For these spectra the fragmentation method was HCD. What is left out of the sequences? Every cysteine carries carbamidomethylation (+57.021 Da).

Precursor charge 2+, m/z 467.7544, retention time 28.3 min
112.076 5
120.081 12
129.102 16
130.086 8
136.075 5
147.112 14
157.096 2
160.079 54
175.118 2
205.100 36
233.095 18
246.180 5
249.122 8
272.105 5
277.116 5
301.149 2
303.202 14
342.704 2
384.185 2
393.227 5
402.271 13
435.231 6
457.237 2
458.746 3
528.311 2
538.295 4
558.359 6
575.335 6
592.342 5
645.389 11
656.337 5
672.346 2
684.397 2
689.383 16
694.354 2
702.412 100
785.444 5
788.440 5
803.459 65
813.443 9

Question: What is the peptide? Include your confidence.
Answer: MTGSGVVGVK (confidence 99%)

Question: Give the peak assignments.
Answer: y1-H2O (129.102), y1-NH3 (130.086), y1 (147.112), int. GV (157.096), a2 (205.100), b2 (233.095), y2 (246.180), b3-H2O (272.105), int. GSGV (301.149), y3 (303.202), y8-H2O^2 (342.704), y9-H2O^2 (393.227), y4 (402.271), precursor-H2O^2 (458.746), y6 (558.359), y7 (645.389), y8-H2O (684.397), y8 (702.412), y9-H2O (785.444), y9 (803.459)

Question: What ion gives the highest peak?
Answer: At m/z 702.412: y8, corresponding to the last 8 residues (GSGVVGVK), charge 1+.

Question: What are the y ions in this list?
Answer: y1, y2, y3, y4, y6, y7, y8 and y9.

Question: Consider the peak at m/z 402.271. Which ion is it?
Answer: m/z 402.271 is labelled y4, which refers to the last 4 residues (VGVK), charge 1+.

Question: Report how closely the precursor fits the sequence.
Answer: The calculated value is m/z 467.7550, and the resulting error is -1.2 ppm.